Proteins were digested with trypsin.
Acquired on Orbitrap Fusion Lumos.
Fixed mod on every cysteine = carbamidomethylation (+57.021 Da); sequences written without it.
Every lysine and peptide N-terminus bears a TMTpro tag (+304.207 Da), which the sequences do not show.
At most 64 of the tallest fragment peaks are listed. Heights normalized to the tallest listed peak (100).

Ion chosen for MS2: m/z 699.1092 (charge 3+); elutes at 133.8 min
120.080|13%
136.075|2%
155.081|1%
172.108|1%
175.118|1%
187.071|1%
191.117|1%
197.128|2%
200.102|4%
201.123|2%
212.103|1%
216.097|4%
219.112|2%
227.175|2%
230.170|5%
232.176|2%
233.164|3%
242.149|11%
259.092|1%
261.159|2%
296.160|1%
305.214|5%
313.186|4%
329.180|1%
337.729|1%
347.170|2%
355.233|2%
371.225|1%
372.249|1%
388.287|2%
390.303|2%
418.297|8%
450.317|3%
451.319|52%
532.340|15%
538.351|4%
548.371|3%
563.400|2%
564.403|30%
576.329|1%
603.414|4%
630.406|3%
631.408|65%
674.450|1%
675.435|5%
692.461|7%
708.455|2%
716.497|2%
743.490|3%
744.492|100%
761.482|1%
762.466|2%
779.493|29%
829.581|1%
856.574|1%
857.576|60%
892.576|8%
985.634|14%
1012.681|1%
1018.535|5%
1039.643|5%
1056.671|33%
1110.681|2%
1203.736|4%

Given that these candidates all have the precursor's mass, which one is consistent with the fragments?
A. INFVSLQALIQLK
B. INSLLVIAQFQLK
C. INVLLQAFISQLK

C, namely INVLLQAFISQLK.

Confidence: 99%
Assignments: 120.080 Imm-F; 172.108 internal QA-CO; 191.117 internal AF-CO; 200.102 internal QA; 201.123 internal IS; 216.097 internal SQ; 219.112 internal AF; 227.175 internal LL; 233.164 internal FI-CO; 242.149 internal LQ; 261.159 internal FI; 305.214 cleaved tag; 313.186 internal LQA; 329.180 internal ISQ; 347.170 internal QAF; 355.233 internal LLQ; 390.303 a1; 418.297 b1; 451.319 y1; 532.340 b2; 564.403 y2; 603.414 a3; 631.408 b3; 674.450 y3-H2O; 675.435 y3-NH3; 692.461 y3; 716.497 a4; 744.492 b4; 761.482 y4-H2O; 762.466 y4-NH3; 779.493 y4; 829.581 a5; 857.576 b5; 892.576 y5; 985.634 b6; 1039.643 y6; 1056.671 b7; 1110.681 y7; 1203.736 b8